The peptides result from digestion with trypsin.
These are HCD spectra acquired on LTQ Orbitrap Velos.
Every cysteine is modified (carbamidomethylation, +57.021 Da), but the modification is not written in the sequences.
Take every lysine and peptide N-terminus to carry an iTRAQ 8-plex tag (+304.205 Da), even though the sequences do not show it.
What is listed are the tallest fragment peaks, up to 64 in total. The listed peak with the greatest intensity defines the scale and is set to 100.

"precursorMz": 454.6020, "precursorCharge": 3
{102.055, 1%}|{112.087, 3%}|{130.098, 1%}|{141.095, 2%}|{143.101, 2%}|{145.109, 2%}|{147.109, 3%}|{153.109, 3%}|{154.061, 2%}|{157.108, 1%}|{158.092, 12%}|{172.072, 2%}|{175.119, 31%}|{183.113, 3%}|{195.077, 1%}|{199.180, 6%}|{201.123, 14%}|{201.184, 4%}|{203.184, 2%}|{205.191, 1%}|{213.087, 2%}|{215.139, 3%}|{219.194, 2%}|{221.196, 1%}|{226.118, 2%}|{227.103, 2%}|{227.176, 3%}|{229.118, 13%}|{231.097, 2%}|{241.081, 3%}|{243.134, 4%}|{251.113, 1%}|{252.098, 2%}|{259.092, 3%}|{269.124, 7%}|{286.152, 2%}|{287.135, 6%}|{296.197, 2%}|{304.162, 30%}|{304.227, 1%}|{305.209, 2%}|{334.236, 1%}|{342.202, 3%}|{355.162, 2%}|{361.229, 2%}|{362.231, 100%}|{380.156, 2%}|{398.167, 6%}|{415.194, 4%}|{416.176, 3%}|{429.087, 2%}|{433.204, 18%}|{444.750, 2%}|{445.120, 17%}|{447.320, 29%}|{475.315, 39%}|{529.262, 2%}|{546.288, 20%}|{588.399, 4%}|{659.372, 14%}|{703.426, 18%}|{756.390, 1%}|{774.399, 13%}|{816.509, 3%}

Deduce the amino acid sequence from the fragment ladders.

The neutral mass calculated from the precursor m/z 454.6020 and charge 3+ is 1360.784 Da.

In the y series, reading runs from the C-terminus and begins at water plus a proton (19.018):
y1 175.119: +156.101 = R
y2 304.162: +129.043 = E
y3 433.204: +129.042 = E
y4 546.288: +113.084 = L/I
y5 659.372: +113.084 = L/I
y6 774.399: +115.027 = D
Step from the last y ion to MH+: 587.39 = a gap of unknown composition

The b series goes from the N-terminus, and its starting value is a proton (1.007):
b1 362.231: +361.224 = G with the terminal +304.21
b2 475.315: +113.084 = L/I
b3 588.399: +113.084 = L/I
b4 703.426: +115.027 = D
b5 816.509: +113.083 = L/I

The assignment is GIIDLIEER, and calculation gives its mass as 1360.787 Da. Note that the steps do not separate L from I.

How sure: almost certain, 99%
Interpreted peaks:
ion	m/z
y1	175.119
y2	304.162
y3	433.204
y4	546.288
y5	659.372
y6	774.399
b1	362.231
b2	475.315
b3	588.399
b4	703.426
b5	816.509
y1-H2O	157.108
y1-NH3	158.092
y2-H2O	286.152
y2-NH3	287.135
y3-H2O	415.194
y3-NH3	416.176
y4-NH3	529.262
y6-H2O	756.390
a1	334.236
a2	447.320
int II-CO	199.180
int ID-CO	201.123
int IE-CO	215.139
int II	227.176
int ID	229.118
int EE-CO	231.097
int EE-H2O	241.081
int IE	243.134
int EE	259.092
int IID	342.202
imm(E)	102.055
imm(R-NH3)	112.087
tag ion	305.209